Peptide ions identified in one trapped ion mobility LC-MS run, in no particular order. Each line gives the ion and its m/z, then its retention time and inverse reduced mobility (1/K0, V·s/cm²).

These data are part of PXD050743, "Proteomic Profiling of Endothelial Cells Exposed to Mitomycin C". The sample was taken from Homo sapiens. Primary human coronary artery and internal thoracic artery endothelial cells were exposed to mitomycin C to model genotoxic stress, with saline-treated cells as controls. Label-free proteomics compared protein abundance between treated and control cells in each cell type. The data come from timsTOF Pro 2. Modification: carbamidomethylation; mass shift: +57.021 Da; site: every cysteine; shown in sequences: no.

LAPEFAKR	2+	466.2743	11.8	0.842
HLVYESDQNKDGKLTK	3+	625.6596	8.7	0.891
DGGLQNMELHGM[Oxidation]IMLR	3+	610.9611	43.8	0.835
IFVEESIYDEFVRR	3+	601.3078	50.2	0.868
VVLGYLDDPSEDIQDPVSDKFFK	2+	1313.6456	53.3	1.378
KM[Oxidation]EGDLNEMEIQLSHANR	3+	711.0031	25.5	0.968
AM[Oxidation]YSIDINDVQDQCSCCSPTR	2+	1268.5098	28.5	1.273
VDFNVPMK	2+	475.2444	28.3	0.802
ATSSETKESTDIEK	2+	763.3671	6.9	1.097
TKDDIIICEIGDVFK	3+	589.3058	55.1	0.806
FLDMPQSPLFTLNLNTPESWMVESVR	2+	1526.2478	63.1	1.447
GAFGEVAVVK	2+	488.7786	25.5	0.852
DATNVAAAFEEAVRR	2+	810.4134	43.1	1.131
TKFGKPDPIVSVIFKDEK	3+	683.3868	36.4	0.995
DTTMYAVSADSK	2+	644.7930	15.6	0.959
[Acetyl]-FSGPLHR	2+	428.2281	19.7	0.785
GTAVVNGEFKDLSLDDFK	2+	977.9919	44.5	1.212
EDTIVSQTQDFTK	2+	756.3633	24.4	1.018
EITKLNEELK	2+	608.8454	16.6	0.944
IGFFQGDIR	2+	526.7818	36.8	0.845
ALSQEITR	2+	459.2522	11.9	0.814
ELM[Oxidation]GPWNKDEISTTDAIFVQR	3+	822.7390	46.0	1.081
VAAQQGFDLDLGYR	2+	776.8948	39.9	1.035
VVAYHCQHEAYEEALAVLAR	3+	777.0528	40.4	1.037
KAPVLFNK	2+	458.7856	14.8	0.804
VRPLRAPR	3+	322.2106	7.2	0.710
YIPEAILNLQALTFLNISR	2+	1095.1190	63.4	1.245
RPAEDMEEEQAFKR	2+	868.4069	11.7	1.071
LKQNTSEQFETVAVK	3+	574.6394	18.0	0.861
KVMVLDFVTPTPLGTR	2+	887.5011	51.3	1.137
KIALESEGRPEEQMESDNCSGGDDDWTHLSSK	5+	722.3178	25.7	0.973
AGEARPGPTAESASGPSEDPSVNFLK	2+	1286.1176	29.3	1.281
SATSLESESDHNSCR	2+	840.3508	7.3	1.062
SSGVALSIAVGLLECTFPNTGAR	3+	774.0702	62.5	1.028
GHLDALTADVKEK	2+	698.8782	15.6	1.044
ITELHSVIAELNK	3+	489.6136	34.6	0.788
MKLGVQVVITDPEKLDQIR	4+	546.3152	44.3	0.857
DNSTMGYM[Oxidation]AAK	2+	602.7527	9.7	0.908
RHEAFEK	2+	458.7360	3.7	0.791
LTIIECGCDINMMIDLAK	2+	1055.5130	58.2	1.242
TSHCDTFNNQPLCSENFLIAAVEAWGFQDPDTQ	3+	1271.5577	63.4	1.160
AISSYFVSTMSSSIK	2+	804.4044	45.3	1.126
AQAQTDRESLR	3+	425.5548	6.6	0.741
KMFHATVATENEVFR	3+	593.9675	22.5	0.834
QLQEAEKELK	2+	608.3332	10.3	0.940
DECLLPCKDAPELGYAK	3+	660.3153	33.3	0.909